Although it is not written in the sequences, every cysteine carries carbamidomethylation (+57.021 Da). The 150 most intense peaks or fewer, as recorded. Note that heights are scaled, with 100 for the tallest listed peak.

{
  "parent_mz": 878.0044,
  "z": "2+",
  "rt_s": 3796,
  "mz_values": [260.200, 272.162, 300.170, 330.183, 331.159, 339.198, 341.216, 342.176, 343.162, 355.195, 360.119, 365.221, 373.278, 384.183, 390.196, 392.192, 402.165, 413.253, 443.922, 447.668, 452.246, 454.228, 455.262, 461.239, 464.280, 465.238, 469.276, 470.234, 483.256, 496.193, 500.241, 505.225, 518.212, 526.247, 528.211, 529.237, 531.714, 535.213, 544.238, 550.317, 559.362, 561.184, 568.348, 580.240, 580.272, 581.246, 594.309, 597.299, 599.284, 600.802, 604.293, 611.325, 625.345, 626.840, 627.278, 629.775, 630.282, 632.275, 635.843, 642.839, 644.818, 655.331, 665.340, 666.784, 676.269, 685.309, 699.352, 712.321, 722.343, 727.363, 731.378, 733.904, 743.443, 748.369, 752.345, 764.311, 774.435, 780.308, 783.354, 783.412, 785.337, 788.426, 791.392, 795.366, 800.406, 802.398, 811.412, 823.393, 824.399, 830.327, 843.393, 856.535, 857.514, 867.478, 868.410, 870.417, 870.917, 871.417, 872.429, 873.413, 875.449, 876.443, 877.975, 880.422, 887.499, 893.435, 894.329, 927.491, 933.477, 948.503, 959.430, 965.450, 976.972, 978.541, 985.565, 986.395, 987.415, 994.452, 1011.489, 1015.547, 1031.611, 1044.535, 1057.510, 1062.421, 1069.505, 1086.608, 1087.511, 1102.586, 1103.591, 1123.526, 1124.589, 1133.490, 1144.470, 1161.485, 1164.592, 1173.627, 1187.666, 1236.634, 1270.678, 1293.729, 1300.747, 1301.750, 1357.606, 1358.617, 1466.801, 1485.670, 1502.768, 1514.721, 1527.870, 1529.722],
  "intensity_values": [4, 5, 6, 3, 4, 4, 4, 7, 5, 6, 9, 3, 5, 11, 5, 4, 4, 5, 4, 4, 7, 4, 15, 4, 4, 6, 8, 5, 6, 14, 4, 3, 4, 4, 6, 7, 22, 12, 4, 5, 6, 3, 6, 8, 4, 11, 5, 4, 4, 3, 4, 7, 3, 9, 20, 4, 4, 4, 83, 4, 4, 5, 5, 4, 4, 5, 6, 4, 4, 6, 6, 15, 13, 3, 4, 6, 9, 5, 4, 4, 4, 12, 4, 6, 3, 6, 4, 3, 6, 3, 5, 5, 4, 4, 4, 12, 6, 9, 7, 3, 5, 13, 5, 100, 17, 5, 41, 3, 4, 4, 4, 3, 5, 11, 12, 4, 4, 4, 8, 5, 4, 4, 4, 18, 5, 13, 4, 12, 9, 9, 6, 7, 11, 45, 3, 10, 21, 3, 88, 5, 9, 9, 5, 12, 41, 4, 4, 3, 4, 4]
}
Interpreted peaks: y7 = 743.443, y8 +L = 856.535, y9 +E = 985.565, y10 +T = 1086.608, y11 +T = 1187.666, y12 +L = 1300.747, y14 +NI = 1527.870, b3 +VQN = 342.176, b4 +I = 455.262, b5 +L = 568.348, y12 M+1 = 1301.750
Proposed peptide: VQNILTTELPLLASSR
Confidence: 90%
Monoisotopic mass: 1753.9938 Da; Error: +0.3 ppm; Share of listed intensity explained: 9%; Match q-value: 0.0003

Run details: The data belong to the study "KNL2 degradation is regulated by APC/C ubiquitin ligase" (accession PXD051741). The analysed material came from Arabidopsis thaliana. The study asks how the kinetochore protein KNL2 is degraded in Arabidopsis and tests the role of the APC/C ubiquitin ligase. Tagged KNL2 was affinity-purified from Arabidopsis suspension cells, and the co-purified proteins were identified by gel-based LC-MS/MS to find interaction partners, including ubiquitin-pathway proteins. Conditions of this sample: extract: IgG bead affinity purification, in-gel tryptic digest. The protease used was trypsin. Acquisition was done on maXis.